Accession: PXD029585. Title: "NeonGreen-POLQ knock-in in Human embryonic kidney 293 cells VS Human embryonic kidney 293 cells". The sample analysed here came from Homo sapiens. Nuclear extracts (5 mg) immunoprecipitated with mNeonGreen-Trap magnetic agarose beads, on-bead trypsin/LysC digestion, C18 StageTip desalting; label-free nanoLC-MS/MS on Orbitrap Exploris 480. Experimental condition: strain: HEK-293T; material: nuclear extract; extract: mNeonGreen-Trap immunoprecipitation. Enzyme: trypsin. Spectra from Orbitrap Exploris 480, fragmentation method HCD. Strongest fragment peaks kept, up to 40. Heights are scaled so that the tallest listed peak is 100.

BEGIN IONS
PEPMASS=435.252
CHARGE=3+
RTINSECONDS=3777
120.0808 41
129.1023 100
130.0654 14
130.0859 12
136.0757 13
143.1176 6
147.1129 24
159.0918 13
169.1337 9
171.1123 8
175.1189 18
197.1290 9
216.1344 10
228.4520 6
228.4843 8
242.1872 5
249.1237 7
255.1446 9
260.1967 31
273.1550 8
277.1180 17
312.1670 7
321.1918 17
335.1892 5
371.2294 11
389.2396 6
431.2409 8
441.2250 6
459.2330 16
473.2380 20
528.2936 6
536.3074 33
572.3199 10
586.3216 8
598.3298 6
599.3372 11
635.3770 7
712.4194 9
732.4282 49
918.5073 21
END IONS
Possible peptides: {"LGSKWPVFELK": "confident, 99%"}
Calculated monoisotopic mass: 1302.7336 Da | Matched intensity: 79% | Cleavages seen: 8 of 10 | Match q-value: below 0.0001 | Protein: Wolframin (WFS1, O76024) | Organism: Homo sapiens | Neutral mass: 1302.734 Da | Order not fixed by the main ion series: L1-G2, S3-K4
Matched peaks: {"129.1023": "y1-H2O", "732.4282": "y6", "120.0808": "imm F", "536.3074": "y4", "260.1967": "y2", "147.1129": "y1", "918.5073": "y7", "473.2380": "int. PVFE", "277.1180": "int. FE", "459.2330": "int. GSKW", "159.0918": "imm W", "130.0859": "y1-NH3", "371.2294": "y3-H2O", "572.3199": "b5", "216.1344": "int. SK", "255.1446": "int. GSK-H2O", "169.1337": "int. PV-CO", "197.1290": "int. PV", "273.1550": "int. GSK", "586.3216": "int. PVFEL", "171.1123": "b2", "635.3770": "y5", "249.1237": "int. FE-CO", "389.2396": "y3", "143.1176": "a2", "335.1892": "b6++", "242.1872": "y2-H2O"}